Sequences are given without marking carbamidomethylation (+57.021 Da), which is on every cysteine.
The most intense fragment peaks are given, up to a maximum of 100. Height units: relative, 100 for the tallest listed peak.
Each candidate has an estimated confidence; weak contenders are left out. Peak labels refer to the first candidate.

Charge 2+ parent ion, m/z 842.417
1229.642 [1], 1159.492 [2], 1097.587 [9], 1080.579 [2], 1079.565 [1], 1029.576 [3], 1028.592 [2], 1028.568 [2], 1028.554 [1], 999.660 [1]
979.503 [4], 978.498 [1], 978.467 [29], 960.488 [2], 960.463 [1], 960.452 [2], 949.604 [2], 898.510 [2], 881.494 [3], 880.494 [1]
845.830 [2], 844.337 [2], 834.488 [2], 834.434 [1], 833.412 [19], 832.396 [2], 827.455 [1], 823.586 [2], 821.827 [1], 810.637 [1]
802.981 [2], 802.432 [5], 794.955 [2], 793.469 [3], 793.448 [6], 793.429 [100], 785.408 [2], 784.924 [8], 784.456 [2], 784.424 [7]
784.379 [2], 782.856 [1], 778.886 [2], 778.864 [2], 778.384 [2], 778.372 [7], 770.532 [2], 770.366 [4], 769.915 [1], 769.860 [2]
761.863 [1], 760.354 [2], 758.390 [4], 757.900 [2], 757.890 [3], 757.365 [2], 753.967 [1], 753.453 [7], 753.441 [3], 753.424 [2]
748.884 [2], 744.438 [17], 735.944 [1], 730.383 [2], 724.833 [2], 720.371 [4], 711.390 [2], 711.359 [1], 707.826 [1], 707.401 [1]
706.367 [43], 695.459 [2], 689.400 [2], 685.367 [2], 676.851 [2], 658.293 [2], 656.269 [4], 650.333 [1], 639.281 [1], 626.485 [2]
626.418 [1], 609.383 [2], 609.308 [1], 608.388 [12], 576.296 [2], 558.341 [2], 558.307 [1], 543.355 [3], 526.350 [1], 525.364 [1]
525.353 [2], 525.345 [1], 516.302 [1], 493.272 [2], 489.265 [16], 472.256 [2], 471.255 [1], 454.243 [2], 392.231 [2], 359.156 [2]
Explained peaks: [(489.265, "y5"), (656.269, "y6 +S(ph)"), (978.467, "y9 +PPK"), (1159.492, "y10 +T(ph)"), (658.293, "y11 2+ +R"), (707.826, "y12 2+ +V"), (757.365, "y13 2+ +V"), (525.353, "b5"), (706.367, "b6 +T(ph)"), (1028.568, "b9 +PPK"), (471.255, "y5-H2O"), (880.494, "y9-H3PO4"), (960.452, "y9-H2O"), (609.308, "y11-H3PO4 2+"), (784.379, "y14-NH3 2+"), (608.388, "b6-H3PO4"), (785.408, "b7-H2O"), (1097.587, "b10-H3PO4"), (724.833, "b13-H2O 2+"), (720.371, "b14-H3PO4 2+"), (760.354, "b14-H2O 2+"), (793.429, "parent-H3PO4 2+"), (833.412, "parent-H2O 2+")]
Proposed sequence: VAVVRT(ph)PPKS(ph)PSSAK [98%]
Share of listed intensity explained: 58%
Bond coverage: 7 of 14
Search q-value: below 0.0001
Organism: Homo sapiens
Observed mass: 1682.819 Da

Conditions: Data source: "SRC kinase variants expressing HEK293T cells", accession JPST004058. Source species: Homo sapiens. Recorded for this sample: strain: HEK293T; material: cell lysate; extract: TiO2 phosphopeptide enrichment; genotype: GFP only (control). Proteins were subjected to digestion with trypsin.